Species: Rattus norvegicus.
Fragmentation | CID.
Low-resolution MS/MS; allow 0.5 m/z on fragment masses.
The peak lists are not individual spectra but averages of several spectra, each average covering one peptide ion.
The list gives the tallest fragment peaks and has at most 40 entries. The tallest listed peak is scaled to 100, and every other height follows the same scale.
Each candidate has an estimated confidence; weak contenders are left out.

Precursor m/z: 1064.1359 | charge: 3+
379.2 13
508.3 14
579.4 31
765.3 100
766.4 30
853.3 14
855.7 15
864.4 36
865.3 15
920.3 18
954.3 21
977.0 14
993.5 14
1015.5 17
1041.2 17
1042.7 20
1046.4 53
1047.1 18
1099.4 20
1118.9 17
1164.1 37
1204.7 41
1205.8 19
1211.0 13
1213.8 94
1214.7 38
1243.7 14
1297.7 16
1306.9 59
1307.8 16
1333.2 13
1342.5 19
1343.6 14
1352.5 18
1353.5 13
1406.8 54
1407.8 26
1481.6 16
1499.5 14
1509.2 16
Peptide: RPGASPTGETPTIEEGEEDEDEVGEAEGFR (fairly confident)
Formula: C131H200N36O57
Bonds covered: 10 of 29
Peaks accounted for:
- y_3, 379.2
- y_4, 508.3
- y_5, 579.4
- y_7, 765.3
- y_8, 864.4
- y_9, 993.5
- y_12, 1352.5
- y_13, 1481.6
- y_20++, 1118.9
- b_9, 853.3
- b_17++, 855.7
- b_18++, 920.3
- b_21++, 1099.4
- b_22++, 1164.1
- b_23++, 1213.8
- b_25++, 1306.9
- b_26++, 1342.5
- b_27++, 1406.8
- b_23-H2O++, 1204.7
- b_25-H2O++, 1297.7
- b_26-H2O++, 1333.2
- b_29-H2O++, 1499.5
- b_10 or y_17-H2O++, 954.3
- y_7 13C, 766.4
- y_8 13C, 865.3
- y_12 13C, 1353.5